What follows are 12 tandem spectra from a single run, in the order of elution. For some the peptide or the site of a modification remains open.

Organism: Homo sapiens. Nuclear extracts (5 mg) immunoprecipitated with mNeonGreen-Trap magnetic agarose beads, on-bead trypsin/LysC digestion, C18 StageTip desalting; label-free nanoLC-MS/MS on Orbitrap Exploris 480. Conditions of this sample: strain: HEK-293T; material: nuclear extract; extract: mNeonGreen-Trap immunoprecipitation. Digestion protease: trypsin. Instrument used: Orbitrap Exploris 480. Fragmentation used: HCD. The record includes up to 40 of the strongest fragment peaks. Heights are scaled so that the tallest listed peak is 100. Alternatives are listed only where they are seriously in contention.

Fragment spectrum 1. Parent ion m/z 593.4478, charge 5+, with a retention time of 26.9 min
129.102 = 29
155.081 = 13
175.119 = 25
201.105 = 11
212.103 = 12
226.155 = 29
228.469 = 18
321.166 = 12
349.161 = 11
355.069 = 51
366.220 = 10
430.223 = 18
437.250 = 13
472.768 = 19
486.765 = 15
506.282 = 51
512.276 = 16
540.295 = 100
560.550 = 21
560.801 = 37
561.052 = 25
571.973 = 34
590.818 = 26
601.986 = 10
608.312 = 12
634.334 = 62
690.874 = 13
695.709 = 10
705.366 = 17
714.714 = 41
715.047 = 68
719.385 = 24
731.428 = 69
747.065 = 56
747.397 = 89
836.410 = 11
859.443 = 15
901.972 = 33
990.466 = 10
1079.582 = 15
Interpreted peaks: 175.119 is y1+ +R
Peptide matches: {"TRSSDVHSSGSSDAHMDASGPSDSDMPSR": "tentative, 60%"}
Probably mixed in: MPGGPKPGGGPGLSTPGGHPKPPHR (4+, m/z 593.31): 506.282 is y4+ | 731.428 is y6+ | 836.410 is b10+ | 1079.582 is y10+

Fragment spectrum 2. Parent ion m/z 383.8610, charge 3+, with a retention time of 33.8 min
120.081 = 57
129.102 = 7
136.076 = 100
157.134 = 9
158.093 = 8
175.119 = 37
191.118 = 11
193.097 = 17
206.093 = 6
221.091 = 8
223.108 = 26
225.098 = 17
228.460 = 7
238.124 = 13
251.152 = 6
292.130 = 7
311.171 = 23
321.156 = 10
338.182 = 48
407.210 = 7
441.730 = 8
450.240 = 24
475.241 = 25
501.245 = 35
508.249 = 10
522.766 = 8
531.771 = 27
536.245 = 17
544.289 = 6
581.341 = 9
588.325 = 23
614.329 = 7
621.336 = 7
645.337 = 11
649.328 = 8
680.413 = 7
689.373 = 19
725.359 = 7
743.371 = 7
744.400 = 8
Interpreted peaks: 501.245 is b4+ | 614.329 is b5+ +L | 743.371 is b6+ +E | 129.102 is y1-H2O+ | 744.400 is y6-H2O+ | 725.359 is b6-H2O+
Peptide matches: {"QQMILEEMK": "tentative, 50%"}

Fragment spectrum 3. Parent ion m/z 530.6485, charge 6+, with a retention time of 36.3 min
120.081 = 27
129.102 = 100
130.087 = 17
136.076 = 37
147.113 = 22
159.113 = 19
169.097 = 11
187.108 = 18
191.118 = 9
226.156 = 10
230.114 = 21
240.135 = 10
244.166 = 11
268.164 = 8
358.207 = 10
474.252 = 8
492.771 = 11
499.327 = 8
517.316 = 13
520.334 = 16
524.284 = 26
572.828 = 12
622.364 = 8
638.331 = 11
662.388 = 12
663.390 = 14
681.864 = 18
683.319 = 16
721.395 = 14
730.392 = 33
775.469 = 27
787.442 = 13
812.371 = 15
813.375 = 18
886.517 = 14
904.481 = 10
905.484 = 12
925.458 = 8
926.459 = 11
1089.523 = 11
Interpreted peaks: 147.113 is y1+ +K | 474.252 is y4+ +PET | 520.334 is y9++ | 775.469 is y14++ | 517.316 is y14+++ | 230.114 is b2+ +TQ | 358.207 is b3+ +K | 572.828 is b11++ | 622.364 is b12++ +V | 129.102 is y1-H2O+ | 130.087 is y1-NH3+ | 663.390 is b13-NH3++ | 240.135 is int. APA | 268.164 is int. PAV
Peptide matches: {"TQKPPQKPAPAVVSVTPAVKDPLVKKPETK": "fairly confident, 90%"}
Cleavages seen: 8 of 29
Organism: Homo sapiens
Probably mixed in: KASVLYIEGHMNPK (3+, m/z 529.62): 244.166 is y2+ | 499.327 is b5+ | 662.388 is b6+ | 812.371 is y7+ | 925.458 is y8+

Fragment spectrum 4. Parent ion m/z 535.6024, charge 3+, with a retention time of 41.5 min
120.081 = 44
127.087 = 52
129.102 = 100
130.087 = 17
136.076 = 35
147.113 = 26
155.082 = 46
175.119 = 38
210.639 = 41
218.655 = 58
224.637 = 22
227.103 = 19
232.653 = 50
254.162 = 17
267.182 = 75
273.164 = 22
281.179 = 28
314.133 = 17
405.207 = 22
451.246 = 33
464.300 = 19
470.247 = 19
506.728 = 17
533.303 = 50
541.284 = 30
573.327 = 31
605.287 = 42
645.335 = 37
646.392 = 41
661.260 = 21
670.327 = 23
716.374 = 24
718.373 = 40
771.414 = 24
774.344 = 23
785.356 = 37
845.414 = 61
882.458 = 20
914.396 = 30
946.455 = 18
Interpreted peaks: 147.113 is y1+ +K | 605.287 is y5+ | 718.373 is y6+ +I | 661.260 is b6+ | 774.344 is b7+ +L | 129.102 is y1-H2O+ | 130.087 is y1-NH3+ | 227.103 is b2-NH3+
Peptide matches: {"DKECGQLLISENQK": "fairly confident, 90%"}
Cleavages seen: 5 of 13
Organism: Homo sapiens
Probably mixed in: RLYPDAEIIKTER (3+, m/z 535.30): 175.119 is y1+ | 405.207 is y3+ | 533.303 is y4+ | 645.335 is b5+ | 646.392 is y5+ | 716.374 is b6+ | 845.414 is b7+

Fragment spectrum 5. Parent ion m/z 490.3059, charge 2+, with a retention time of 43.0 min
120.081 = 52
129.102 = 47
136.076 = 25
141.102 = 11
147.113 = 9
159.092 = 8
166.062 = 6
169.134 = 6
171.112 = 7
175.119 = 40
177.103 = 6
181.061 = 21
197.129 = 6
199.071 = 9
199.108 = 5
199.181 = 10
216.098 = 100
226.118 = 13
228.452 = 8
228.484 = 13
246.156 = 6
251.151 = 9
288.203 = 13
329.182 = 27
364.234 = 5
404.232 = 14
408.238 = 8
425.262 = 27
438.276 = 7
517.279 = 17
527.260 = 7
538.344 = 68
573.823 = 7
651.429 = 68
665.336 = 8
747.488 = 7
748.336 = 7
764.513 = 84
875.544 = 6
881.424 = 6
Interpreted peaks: 175.119 is y1+ +R | 288.203 is y2+ +L | 425.262 is y3+ +H | 538.344 is y4+ +I | 651.429 is y5+ +I | 764.513 is y6+ +L | 216.098 is b2+ +SQ | 329.182 is b3+ +L | 408.238 is y3-NH3+ | 747.488 is y6-NH3+ | 875.544 is y7-NH3+ | 438.276 is y7-NH3++ | 199.071 is b2-NH3+ | 251.151 is int. IH | 364.234 is int. IIH
Peptide matches: {"SQLIIHLR": "confident, 99%"}
Cleavages seen: 6 of 7
Organism: Homo sapiens

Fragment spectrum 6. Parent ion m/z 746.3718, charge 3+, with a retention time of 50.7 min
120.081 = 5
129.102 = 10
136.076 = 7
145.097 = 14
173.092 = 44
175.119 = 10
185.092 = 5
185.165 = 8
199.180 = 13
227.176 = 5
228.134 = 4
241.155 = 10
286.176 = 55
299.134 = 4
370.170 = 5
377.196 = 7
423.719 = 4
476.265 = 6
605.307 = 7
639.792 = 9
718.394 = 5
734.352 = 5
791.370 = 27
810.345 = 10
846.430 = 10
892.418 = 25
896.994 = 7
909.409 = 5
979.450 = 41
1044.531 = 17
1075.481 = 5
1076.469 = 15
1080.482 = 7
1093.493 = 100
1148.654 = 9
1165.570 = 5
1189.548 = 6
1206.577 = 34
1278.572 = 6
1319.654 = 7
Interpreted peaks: 175.119 is y1+ +R | 846.430 is y8+ | 423.719 is y8++ | 1044.531 is y10+ +PT | 1080.482 is b10+ | 120.081 is F immonium | 136.076 is Y immonium
Peptide matches: {"YNRFSGGPSNLPTPDVTTGTR": "tentative, 60%"}
Probably mixed in: TALINSTGEEVAMR (2+, m/z 746.38): 173.092 is b2+ | 286.176 is b3+ | 377.196 is y3+ | 476.265 is y4+ | 605.307 is y5+ | 734.352 is y6+ | 791.370 is y7+ | 892.418 is y8+ | 979.450 is y9+ | 1093.493 is y10+ | 1206.577 is y11+ | 1319.654 is y12+

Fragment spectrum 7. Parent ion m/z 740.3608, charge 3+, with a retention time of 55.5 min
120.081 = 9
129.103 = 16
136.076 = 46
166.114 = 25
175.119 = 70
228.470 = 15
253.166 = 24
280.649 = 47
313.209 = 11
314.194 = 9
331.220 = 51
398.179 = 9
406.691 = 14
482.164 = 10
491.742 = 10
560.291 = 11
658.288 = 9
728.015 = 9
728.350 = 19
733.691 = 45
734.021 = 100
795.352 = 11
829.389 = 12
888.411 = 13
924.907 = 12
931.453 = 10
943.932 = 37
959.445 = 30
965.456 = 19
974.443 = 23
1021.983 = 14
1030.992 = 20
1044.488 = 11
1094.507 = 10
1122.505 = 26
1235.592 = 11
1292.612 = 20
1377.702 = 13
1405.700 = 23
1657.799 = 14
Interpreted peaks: 175.119 is y1+ +R | 331.220 is y2+ +R | 166.114 is y2++ | 560.291 is y4+ +ND | 280.649 is y4++ | 406.691 is y6++ +HD | 491.742 is y8++ +GL | 313.209 is y2-H2O+ | 314.194 is y2-NH3+ | 658.288 is y5-NH3+ | 795.352 is y6-NH3+ | 398.179 is y6-NH3++ | 965.456 is y8-NH3+ | 253.166 is b2-NH3+ | 482.164 is int. HDND | 136.076 is Y immonium
Peptide matches: {"LRVCEVCSAYLGLHDNDRR": "fairly confident, 90%"}
Cleavages seen: 5 of 18

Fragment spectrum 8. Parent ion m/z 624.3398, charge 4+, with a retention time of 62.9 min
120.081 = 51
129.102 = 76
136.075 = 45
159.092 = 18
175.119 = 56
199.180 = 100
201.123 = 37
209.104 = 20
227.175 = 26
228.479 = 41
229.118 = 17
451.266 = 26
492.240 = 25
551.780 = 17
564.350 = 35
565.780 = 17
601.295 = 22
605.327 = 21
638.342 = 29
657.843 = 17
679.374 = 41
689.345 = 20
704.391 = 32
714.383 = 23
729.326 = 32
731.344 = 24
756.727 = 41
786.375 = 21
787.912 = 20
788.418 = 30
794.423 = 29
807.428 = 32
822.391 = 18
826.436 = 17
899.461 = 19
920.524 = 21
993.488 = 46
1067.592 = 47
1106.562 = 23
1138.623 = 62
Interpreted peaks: 175.119 is y1+ +R | 451.266 is y3+ +YL | 564.350 is y4+ +L | 679.374 is y5+ +D | 807.428 is y6+ +Q | 920.524 is y7+ +L | 1067.592 is y8+ +F | 1138.623 is y9+ +A | 638.342 is y10++ +H | 826.436 is y14++ | 756.727 is y19+++ | 794.423 is y20+++ +L | 227.175 is b2+ +LL | 714.383 is b13++ | 787.912 is b14++ +F | 199.180 is a2+ | 201.123 is int. DL-CO | 209.104 is int. AH | 229.118 is int. DL | 120.081 is F immonium | 136.075 is Y immonium | 788.418 is b14++ 13C
Peptide matches: {"LLESRPFPAAHHAFLQDLYLR": "confident, 99%"}
Cleavages seen: 12 of 20
Organism: Homo sapiens

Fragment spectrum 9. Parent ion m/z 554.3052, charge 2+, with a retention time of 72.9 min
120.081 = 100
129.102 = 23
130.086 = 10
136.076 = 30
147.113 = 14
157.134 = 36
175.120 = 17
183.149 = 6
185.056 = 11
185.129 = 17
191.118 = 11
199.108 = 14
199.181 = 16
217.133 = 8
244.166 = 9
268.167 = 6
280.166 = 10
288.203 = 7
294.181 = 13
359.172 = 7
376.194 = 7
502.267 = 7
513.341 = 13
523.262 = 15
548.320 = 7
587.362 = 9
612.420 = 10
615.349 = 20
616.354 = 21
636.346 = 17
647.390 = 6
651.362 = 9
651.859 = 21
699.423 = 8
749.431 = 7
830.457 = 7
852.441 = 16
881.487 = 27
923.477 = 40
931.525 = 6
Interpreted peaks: 175.120 is y1+ +R | 376.194 is y4+ +GGS | 523.262 is y5+ +F | 636.346 is y6+ +L | 749.431 is y7+ +L | 852.441 is y8+ +C | 923.477 is y9+ +A | 185.129 is b2+ +AI | 359.172 is b4+ +AC | 157.134 is a2+ | 120.081 is F immonium
Peptide matches: {"AIACLLFGGSR": "confident, 99%"}
Cleavages seen: 7 of 10
Organism: Homo sapiens

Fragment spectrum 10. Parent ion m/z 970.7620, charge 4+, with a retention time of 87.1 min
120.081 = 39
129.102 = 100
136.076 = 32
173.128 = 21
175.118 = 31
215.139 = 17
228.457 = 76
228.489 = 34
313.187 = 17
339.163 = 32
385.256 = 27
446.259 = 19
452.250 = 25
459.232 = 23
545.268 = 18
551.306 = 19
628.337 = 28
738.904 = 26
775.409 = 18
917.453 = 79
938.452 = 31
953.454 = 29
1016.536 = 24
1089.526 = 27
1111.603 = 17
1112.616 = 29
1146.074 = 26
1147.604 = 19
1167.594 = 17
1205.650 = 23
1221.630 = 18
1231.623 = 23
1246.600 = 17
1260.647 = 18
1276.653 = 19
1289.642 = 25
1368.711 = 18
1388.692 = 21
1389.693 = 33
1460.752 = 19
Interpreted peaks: 446.259 is y4+ | 917.453 is y9+ | 459.232 is y9++ | 1016.536 is y10+ +V | 1246.600 is y12+ +DD | 1089.526 is y21++ | 1146.074 is y22++ +I | 738.904 is b14++ | 129.102 is y1-H2O+ | 173.128 is a2+
Peptide matches: {"SIKPTHVVVTLEDGIIGCIHASHILDDVPEGTSPTTK": "tentative, 60%"}

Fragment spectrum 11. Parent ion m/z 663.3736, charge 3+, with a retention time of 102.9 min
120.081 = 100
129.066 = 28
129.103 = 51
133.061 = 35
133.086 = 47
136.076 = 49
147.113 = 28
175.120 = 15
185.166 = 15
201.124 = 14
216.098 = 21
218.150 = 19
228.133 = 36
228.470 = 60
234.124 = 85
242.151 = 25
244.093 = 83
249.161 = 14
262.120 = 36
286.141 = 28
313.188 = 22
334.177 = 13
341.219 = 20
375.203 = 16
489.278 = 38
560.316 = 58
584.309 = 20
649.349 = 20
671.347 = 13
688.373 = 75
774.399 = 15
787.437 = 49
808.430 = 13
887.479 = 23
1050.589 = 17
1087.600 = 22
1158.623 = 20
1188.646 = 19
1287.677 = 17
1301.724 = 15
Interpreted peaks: 147.113 is y1+ +K | 218.150 is y2+ +A | 774.399 is y7+ | 887.479 is y8+ +I | 1087.600 is y10+ +SL | 1188.646 is y11+ +T | 1301.724 is y12+ +L | 262.120 is b2+ +NF | 375.203 is b3+ +I | 129.103 is y1-H2O+ | 201.124 is y2-NH3+ | 234.124 is a2+ | 313.188 is int. IQA | 120.081 is F immonium
Peptide matches: {"NFIQAILTSLIEKSPDAK": "confident, 99%"}
Cleavages seen: 9 of 17
Organism: Homo sapiens

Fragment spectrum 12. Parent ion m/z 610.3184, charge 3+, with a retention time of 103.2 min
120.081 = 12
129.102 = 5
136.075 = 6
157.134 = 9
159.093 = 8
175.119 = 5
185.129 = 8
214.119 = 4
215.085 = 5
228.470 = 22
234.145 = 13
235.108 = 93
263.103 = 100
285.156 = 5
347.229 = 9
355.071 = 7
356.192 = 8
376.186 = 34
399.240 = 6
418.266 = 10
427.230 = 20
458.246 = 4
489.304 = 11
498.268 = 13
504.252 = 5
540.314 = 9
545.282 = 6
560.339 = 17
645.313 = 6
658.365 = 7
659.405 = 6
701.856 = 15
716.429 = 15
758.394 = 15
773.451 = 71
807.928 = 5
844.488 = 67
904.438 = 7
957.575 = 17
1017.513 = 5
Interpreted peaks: 175.119 is y1+ +R | 458.246 is y3+ +PW | 545.282 is y4+ +S | 658.365 is y5+ +L | 904.438 is y7+ +MD | 1017.513 is y8+ +L | 159.093 is W immonium
Peptide matches: {"TSWVQPLLMDLSPWR": "fairly confident, 90%"}
Cleavages seen: 6 of 14
Organism: Homo sapiens
Probably mixed in: DFLAGGVAAAISK (2+, m/z 610.34): 234.145 is y2+ | 263.103 is b2+ | 347.229 is y3+ | 376.186 is b3+ | 418.266 is y4+ | 489.304 is y5+ | 560.339 is y6+ | 659.405 is y7+ | 716.429 is y8+ | 773.451 is y9+ | 844.488 is y10+ | 957.575 is y11+